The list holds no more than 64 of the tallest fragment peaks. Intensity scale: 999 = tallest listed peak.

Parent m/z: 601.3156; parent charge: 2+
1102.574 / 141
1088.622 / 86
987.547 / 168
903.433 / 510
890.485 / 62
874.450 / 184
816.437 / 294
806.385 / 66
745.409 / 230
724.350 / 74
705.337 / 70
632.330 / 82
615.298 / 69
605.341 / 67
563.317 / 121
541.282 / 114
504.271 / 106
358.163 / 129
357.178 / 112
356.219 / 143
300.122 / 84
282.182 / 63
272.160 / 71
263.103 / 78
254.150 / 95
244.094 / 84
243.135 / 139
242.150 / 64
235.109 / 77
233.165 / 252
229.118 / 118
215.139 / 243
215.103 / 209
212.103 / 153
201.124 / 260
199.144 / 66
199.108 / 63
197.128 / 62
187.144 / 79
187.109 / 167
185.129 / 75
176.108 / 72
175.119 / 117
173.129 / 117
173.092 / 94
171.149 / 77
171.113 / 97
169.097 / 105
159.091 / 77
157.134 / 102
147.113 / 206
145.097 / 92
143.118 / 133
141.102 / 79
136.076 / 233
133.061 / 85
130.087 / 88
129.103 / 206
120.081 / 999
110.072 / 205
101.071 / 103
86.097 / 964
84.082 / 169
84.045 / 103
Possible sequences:
1) VDLELQDLEK - probable
PTMs: none | Molecular formula: C52H88N12O20 | Intensity explained: 36% | Cleavages seen: 7 of 9 | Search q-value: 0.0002 | Protein: ATP synthase subunit d, mitochondrial (SMACR_01321, A0A8S8ZZT6) | Location: 110-119 | Precursor neutral mass: 1200.617 Da | Residues whose order the peaks leave open: D7-E9
Peak labels:
- imm E-H2O, 84.05
- imm K-NH3, 84.08
- imm L/I, 86.10
- imm Q, 101.07
- y1-H2O+, 129.10
- y1-NH3+, 130.09
- y1+, 147.11
- a2+, 187.11
- b2+, 215.10
- int(LEL), 356.22
- int(LQD), 357.18
- int(DLE), 358.16
- y4+, 504.27
- y5-NH3+, 615.30
- y5+, 632.33
- y6+, 745.41
- y7+, 874.45
- y8+, 987.55
- y9+, 1102.57

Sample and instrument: Origin (species): Sordaria macrospora. Mycelium grown 3 d in liquid BMM; anti-TagRFP-T immunoprecipitation on Protein G Dynabeads; SDS-PAGE, lanes cut into 4 pieces, tryptic in-gel digestion, C18 StageTips; nanoLC C18 94 min gradient, Q Exactive HF, top10 HCD DDA; MaxQuant LFQ. Protein cleavage by trypsin. Run on Q Exactive HF. Fragment peaks have been charge-reduced to 1+ wherever their charge could be determined.